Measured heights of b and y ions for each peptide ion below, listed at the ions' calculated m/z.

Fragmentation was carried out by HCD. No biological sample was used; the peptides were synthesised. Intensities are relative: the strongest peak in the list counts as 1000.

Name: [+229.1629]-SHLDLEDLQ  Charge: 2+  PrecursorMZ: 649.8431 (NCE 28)
mz: 147.08 intensity: 250 assignment: y1
mz: 260.16 intensity: 100 assignment: y2
mz: 341.69 intensity: 130 assignment: b4 2+
mz: 375.19 intensity: 30 assignment: y3
mz: 398.23 intensity: 90 assignment: b5 2+
mz: 454.26 intensity: 60 assignment: b2
mz: 462.75 intensity: 150 assignment: b6 2+
mz: 520.27 intensity: 1000 assignment: b7 2+
mz: 567.35 intensity: 60 assignment: b3
mz: 576.81 intensity: 110 assignment: b8 2+
mz: 682.37 intensity: 120 assignment: b4
mz: 795.46 intensity: 50 assignment: b5
mz: 924.50 intensity: 80 assignment: b6
mz: 1039.53 intensity: 150 assignment: b7
mz: 1152.61 intensity: 70 assignment: b8

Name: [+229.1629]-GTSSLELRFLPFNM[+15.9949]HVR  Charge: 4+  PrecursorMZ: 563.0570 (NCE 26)
mz: 175.12 intensity: 70 assignment: y1
mz: 206.13 intensity: 30 assignment: y3 2+
mz: 274.19 intensity: 60 assignment: y2
mz: 279.64 intensity: 20 assignment: y4 2+
mz: 336.67 intensity: 30 assignment: y5 2+
mz: 411.25 intensity: 120 assignment: y3
mz: 458.73 intensity: 30 assignment: y7 2+
mz: 475.27 intensity: 20 assignment: b3
mz: 482.60 intensity: 30 assignment: y11 3+
mz: 537.31 intensity: 100 assignment: b8 2+
mz: 558.28 intensity: 40 assignment: y4
mz: 562.30 intensity: 80 assignment: b4
mz: 563.31 intensity: 1000 assignment: y13 3+
mz: 592.32 intensity: 10 assignment: y14 3+
mz: 610.85 intensity: 250 assignment: b9 2+
mz: 667.39 intensity: 550 assignment: b10 2+
mz: 672.32 intensity: 80 assignment: y5
mz: 675.39 intensity: 30 assignment: b5
mz: 715.91 intensity: 20 assignment: b11 2+
mz: 723.40 intensity: 10 assignment: y11 2+
mz: 787.92 intensity: 20 assignment: y12 2+
mz: 789.45 intensity: 150 assignment: b12 2+
mz: 804.43 intensity: 80 assignment: b6
mz: 819.39 intensity: 20 assignment: y6
mz: 846.47 intensity: 100 assignment: b13 2+
mz: 887.97 intensity: 20 assignment: y14 2+
mz: 916.45 intensity: 20 assignment: y7
mz: 919.99 intensity: 20 assignment: b14 2+

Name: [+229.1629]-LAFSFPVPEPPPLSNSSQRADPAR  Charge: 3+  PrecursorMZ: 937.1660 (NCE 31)
mz: 175.12 intensity: 95 assignment: y1
mz: 343.21 intensity: 1000 assignment: y3
mz: 343.25 intensity: 95 assignment: b1
mz: 414.29 intensity: 95 assignment: b2
mz: 561.36 intensity: 95 assignment: b3
mz: 648.39 intensity: 143 assignment: b4
mz: 795.46 intensity: 286 assignment: b5
mz: 796.91 intensity: 714 assignment: y15 2+
mz: 909.96 intensity: 190 assignment: y17 2+
mz: 991.58 intensity: 238 assignment: b7
mz: 1008.02 intensity: 286 assignment: y19 2+
mz: 1081.55 intensity: 48 assignment: y20 2+
mz: 1125.07 intensity: 95 assignment: y21 2+
mz: 1198.60 intensity: 95 assignment: y22 2+
mz: 1217.68 intensity: 286 assignment: b9
mz: 1234.12 intensity: 1000 assignment: y23 2+

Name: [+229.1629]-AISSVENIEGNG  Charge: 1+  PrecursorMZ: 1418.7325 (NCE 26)
mz: 301.21 intensity: 70 assignment: b1
mz: 414.29 intensity: 180 assignment: b2
mz: 501.32 intensity: 90 assignment: b3
mz: 588.36 intensity: 170 assignment: b4
mz: 603.27 intensity: 20 assignment: y6
mz: 687.42 intensity: 390 assignment: b5
mz: 816.47 intensity: 480 assignment: b6
mz: 930.51 intensity: 690 assignment: b7
mz: 1005.45 intensity: 20 assignment: y10
mz: 1043.59 intensity: 1000 assignment: b8
mz: 1118.53 intensity: 20 assignment: y11
mz: 1172.64 intensity: 960 assignment: b9
mz: 1229.66 intensity: 220 assignment: b10
mz: 1343.70 intensity: 420 assignment: b11

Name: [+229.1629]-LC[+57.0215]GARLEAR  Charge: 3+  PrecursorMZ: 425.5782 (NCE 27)
mz: 175.12 intensity: 320 assignment: y1
mz: 244.65 intensity: 60 assignment: y4 2+
mz: 246.16 intensity: 510 assignment: y2
mz: 343.25 intensity: 100 assignment: b1
mz: 358.21 intensity: 30 assignment: y6 2+
mz: 375.20 intensity: 240 assignment: y3
mz: 386.72 intensity: 80 assignment: y7 2+
mz: 394.23 intensity: 350 assignment: b5 2+
mz: 450.77 intensity: 50 assignment: b6 2+
mz: 466.74 intensity: 140 assignment: y8 2+
mz: 488.28 intensity: 390 assignment: y4
mz: 503.28 intensity: 80 assignment: b2
mz: 515.29 intensity: 1000 assignment: b7 2+
mz: 550.81 intensity: 420 assignment: b8 2+
mz: 560.31 intensity: 910 assignment: b3
mz: 631.34 intensity: 80 assignment: b4

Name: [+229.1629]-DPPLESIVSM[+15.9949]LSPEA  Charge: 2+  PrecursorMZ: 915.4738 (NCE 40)
mz: 219.10 intensity: 140 assignment: y2
mz: 316.15 intensity: 1000 assignment: y3
mz: 345.20 intensity: 980 assignment: b1
mz: 403.18 intensity: 70 assignment: y4
mz: 442.25 intensity: 240 assignment: b2
mz: 652.39 intensity: 380 assignment: b4
mz: 781.43 intensity: 500 assignment: b5
mz: 868.46 intensity: 820 assignment: b6
mz: 981.55 intensity: 370 assignment: b7
mz: 1080.61 intensity: 160 assignment: b8
mz: 1167.65 intensity: 60 assignment: b9

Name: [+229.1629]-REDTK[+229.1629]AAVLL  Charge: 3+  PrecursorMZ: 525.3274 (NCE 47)
mz: 132.10 intensity: 250 assignment: y1
mz: 193.64 intensity: 100 assignment: b1 2+
mz: 245.19 intensity: 150 assignment: y2
mz: 258.16 intensity: 80 assignment: b2 2+
mz: 315.67 intensity: 1000 assignment: b3 2+
mz: 344.25 intensity: 190 assignment: y3
mz: 366.20 intensity: 120 assignment: b4 2+
mz: 386.27 intensity: 190 assignment: b1
mz: 515.31 intensity: 130 assignment: b2
mz: 544.83 intensity: 340 assignment: b5 2+
mz: 580.35 intensity: 880 assignment: b6 2+
mz: 594.86 intensity: 50 assignment: y9 2+
mz: 615.86 intensity: 800 assignment: b7 2+
mz: 630.34 intensity: 330 assignment: b3
mz: 665.40 intensity: 60 assignment: b8 2+
mz: 731.39 intensity: 110 assignment: b4

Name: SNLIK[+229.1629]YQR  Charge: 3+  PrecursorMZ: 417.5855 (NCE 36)
mz: 175.12 intensity: 430 assignment: y1
mz: 202.08 intensity: 600 assignment: b2
mz: 303.18 intensity: 90 assignment: y2
mz: 315.17 intensity: 80 assignment: b3
mz: 412.25 intensity: 1000 assignment: y4 2+
mz: 466.24 intensity: 240 assignment: y3
mz: 468.80 intensity: 660 assignment: y5 2+
mz: 525.34 intensity: 480 assignment: y6 2+
mz: 582.36 intensity: 60 assignment: y7 2+
mz: 823.50 intensity: 10 assignment: y4

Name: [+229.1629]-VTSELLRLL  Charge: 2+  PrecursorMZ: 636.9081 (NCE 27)
mz: 245.19 intensity: 110 assignment: y2
mz: 329.24 intensity: 420 assignment: b1
mz: 401.29 intensity: 50 assignment: y3
mz: 430.29 intensity: 60 assignment: b2
mz: 514.82 intensity: 1000 assignment: b7 2+
mz: 571.36 intensity: 550 assignment: b8 2+
mz: 627.46 intensity: 220 assignment: y5
mz: 646.36 intensity: 300 assignment: b4
mz: 843.53 intensity: 50 assignment: y7
mz: 872.53 intensity: 60 assignment: b6
mz: 944.58 intensity: 220 assignment: y8

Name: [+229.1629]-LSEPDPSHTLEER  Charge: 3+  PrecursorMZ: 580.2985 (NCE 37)
mz: 175.12 intensity: 170 assignment: y1
mz: 304.16 intensity: 270 assignment: y2
mz: 343.25 intensity: 160 assignment: b1
mz: 392.70 intensity: 240 assignment: y6 2+
mz: 430.29 intensity: 150 assignment: b2
mz: 433.20 intensity: 60 assignment: y3
mz: 436.22 intensity: 100 assignment: y7 2+
mz: 484.74 intensity: 200 assignment: y8 2+
mz: 546.29 intensity: 220 assignment: y4
mz: 546.78 intensity: 20 assignment: b8 2+
mz: 559.33 intensity: 650 assignment: b3
mz: 590.78 intensity: 20 assignment: y10 2+
mz: 597.30 intensity: 20 assignment: b9 2+
mz: 647.34 intensity: 570 assignment: y5
mz: 656.38 intensity: 30 assignment: b4
mz: 771.41 intensity: 1000 assignment: b5
mz: 784.39 intensity: 240 assignment: y6
mz: 868.46 intensity: 10 assignment: b6
mz: 871.43 intensity: 200 assignment: y7
mz: 955.49 intensity: 120 assignment: b7
mz: 968.48 intensity: 170 assignment: y8
mz: 1083.51 intensity: 10 assignment: y9
mz: 1180.56 intensity: 20 assignment: y10

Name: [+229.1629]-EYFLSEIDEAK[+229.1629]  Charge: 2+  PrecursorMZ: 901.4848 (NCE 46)
mz: 359.21 intensity: 1000 assignment: b1
mz: 376.28 intensity: 210 assignment: y1
mz: 447.31 intensity: 150 assignment: y2
mz: 522.28 intensity: 650 assignment: b2
mz: 576.36 intensity: 90 assignment: y3
mz: 669.34 intensity: 390 assignment: b3
mz: 691.38 intensity: 50 assignment: y4
mz: 782.43 intensity: 120 assignment: b4
mz: 804.47 intensity: 20 assignment: y5
mz: 869.46 intensity: 90 assignment: b5
mz: 998.50 intensity: 50 assignment: b6
mz: 1020.54 intensity: 10 assignment: y7
mz: 1226.61 intensity: 20 assignment: b8

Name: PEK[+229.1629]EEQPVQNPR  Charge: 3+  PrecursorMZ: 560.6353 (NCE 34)
mz: 175.12 intensity: 80 assignment: y1
mz: 227.10 intensity: 150 assignment: b2
mz: 272.17 intensity: 100 assignment: y2
mz: 292.68 intensity: 210 assignment: b3 2+
mz: 355.70 intensity: 90 assignment: y6 2+
mz: 357.21 intensity: 220 assignment: b4 2+
mz: 386.21 intensity: 60 assignment: y3
mz: 421.73 intensity: 160 assignment: b5 2+
mz: 485.76 intensity: 130 assignment: b6 2+
mz: 514.27 intensity: 200 assignment: y4
mz: 534.28 intensity: 20 assignment: b7 2+
mz: 583.82 intensity: 20 assignment: b8 2+
mz: 584.36 intensity: 60 assignment: b3
mz: 613.34 intensity: 110 assignment: y5
mz: 710.39 intensity: 1000 assignment: y6
mz: 713.40 intensity: 80 assignment: b4
mz: 727.40 intensity: 110 assignment: y10 2+
mz: 791.92 intensity: 60 assignment: y11 2+
mz: 838.45 intensity: 150 assignment: y7
mz: 842.45 intensity: 120 assignment: b5
mz: 967.50 intensity: 60 assignment: y8
mz: 970.50 intensity: 80 assignment: b6
mz: 1096.54 intensity: 30 assignment: y9